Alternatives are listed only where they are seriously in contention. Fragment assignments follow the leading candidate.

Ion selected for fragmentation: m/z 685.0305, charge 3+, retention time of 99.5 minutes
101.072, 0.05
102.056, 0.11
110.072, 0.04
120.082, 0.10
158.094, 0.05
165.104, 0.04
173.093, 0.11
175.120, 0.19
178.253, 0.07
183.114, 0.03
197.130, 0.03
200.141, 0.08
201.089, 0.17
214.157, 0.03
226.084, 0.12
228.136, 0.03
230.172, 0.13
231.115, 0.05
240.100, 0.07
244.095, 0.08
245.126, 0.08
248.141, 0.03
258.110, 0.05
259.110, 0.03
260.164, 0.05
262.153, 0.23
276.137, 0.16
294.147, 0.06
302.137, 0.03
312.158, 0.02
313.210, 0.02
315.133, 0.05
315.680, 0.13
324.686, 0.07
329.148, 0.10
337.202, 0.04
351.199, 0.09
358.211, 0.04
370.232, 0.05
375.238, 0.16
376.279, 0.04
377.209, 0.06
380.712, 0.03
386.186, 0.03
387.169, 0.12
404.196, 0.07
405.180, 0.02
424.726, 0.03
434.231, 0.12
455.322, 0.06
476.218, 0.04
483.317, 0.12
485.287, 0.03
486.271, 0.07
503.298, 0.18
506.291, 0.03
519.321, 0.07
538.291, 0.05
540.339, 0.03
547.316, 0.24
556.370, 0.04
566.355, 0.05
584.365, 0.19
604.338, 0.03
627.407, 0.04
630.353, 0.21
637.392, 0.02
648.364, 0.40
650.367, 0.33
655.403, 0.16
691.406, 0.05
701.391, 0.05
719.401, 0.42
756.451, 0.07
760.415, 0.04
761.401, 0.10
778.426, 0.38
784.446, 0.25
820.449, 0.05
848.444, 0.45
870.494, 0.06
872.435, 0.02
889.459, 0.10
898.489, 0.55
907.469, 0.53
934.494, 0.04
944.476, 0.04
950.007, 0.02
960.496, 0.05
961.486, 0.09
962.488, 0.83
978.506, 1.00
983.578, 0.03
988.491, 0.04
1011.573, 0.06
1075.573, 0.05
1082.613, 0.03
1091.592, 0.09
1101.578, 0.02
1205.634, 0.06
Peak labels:
immonium Q	101.07
immonium E	102.06
immonium F	120.08
y1-NH3	158.09
internal TA	173.09
y1	175.12
internal NI-CO	200.14
internal AE	201.09
internal EN-H2O	226.08
internal NI	228.14
tag ion	230.17
internal EQ-H2O	240.10
internal EN	244.10
y2-NH3	245.13
internal QF-CO	248.14
internal EQ	258.11
y2	262.15
internal QF	276.14
internal TAE	302.14
internal AEN	315.13
internal AEQ	329.15
y3-NH3	358.21
b2-CH4SO	370.23
y3	375.24
b1	377.21
y6-H2O^2+	380.71
internal EQF-H2O	387.17
internal QFQ	404.20
internal EQF	405.18
b2	434.23
internal AEQF	476.22
b3-CH4SO	483.32
y4-H2O	485.29
y4-NH3	486.27
y4	503.30
a3	519.32
b3	547.32
b4-CH4SO	584.37
b4-H2O	630.35
b4	648.36
y5	650.37
b5-CH4SO	655.40
a5	691.41
b5-H2O	701.39
b5	719.40
y6-H2O	760.42
y6-NH3	761.40
y6	778.43
b6-CH4SO	784.45
a6	820.45
b6	848.44
y7-H2O	889.46
b7-CH4SO	898.49
y7	907.47
a7	934.49
b7-H2O	944.48
y8-H2O	960.50
y8-NH3	961.49
b7	962.49
y8	978.51
b8-CH4SO	1011.57
b8	1075.57
b9-CH4SO	1082.61
y9	1091.59
y10	1205.63
Call: (tmt)-M(ox)GLTAENIAEQFQISR - 0.99
Mods: a TMT 6/10/11-plex tag on the N-terminus and oxidation on M1 | Elemental formula: C85[13C]4H146N23[15N]O29S | Mass error: +8.9 ppm | Matched intensity: 87% | Bonds covered: 15 of 15 | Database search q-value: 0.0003 | Source protein: Acetyl-CoA acetyltransferase (Dhaf_2857, B8FXG1) | Neutral mass: 2052.070 Da

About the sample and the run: Organism(s): Desulfitobacterium hafniense DCB-2. Sample details: strain: DCB-2; material: cells; extract: OFF-Gel peptide fraction; fraction: 02. Peptides were produced with trypsin as the protease. MS instrument: Orbitrap Fusion Lumos | fragmentation: HCD.